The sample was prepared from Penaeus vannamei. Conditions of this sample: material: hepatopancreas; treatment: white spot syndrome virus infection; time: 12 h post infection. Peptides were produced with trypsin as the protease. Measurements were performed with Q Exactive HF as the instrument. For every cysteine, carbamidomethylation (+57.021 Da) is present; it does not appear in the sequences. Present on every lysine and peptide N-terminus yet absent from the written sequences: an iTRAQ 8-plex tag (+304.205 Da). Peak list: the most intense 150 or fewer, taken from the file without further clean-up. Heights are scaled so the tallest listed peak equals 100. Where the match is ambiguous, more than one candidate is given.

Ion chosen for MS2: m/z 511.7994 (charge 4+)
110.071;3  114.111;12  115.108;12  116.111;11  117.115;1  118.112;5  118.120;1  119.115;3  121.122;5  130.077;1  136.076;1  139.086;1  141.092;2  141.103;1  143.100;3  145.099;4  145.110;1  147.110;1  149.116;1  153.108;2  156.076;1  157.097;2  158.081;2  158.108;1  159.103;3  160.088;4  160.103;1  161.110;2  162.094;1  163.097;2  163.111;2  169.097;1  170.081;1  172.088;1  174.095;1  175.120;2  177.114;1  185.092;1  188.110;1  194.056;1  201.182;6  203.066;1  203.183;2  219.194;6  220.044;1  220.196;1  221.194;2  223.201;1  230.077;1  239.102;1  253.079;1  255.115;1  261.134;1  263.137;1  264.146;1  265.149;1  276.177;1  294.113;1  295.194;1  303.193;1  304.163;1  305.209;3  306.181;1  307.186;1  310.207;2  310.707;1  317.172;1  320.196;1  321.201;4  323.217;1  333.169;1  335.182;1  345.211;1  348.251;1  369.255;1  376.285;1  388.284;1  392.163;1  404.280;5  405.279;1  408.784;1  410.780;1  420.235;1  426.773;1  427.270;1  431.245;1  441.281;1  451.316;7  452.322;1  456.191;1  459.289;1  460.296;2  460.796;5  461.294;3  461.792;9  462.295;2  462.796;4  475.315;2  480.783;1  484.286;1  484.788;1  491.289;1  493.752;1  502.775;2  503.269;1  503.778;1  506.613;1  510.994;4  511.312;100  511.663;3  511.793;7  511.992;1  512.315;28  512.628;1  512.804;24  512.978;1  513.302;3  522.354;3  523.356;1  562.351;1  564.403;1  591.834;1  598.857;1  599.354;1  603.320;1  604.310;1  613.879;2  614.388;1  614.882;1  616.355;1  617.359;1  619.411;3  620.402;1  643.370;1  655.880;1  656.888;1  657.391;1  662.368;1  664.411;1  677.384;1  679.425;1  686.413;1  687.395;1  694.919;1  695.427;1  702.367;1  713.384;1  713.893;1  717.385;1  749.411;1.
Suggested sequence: VASDSKNDPAK, probability 99%
PTMs: only the fixed ones
Formula: C67[13C]21H150N23[15N]3O28
Error: -2.1 ppm
Share of listed intensity explained: 20%
Bonds covered: 9 of 10
Precursor neutral mass: 2043.168 Da
Cleavage: one end was not made by the enzyme
Stretches of unproven order: S5-K6
Ions assigned:
451.316: y1 +K
522.354: y2 +A
619.411: y3 +P
310.207: y3^2
404.280: b1 +V
475.315: b2 +A
562.351: b3 +S
677.384: b4 +D
598.857: b6^2 +SK
655.880: b7^2 +N
713.384: b8^2 +D
376.285: a1
114.111: reporter ion
115.108: reporter ion
116.111: reporter ion
117.115: reporter ion
118.112: reporter ion
118.120: reporter ion
119.115: reporter ion
121.122: reporter ion
310.707: y3^2 isotope
405.279: b1 isotope
452.322: y1 isotope
523.356: y2 isotope
599.354: b6^2 isotope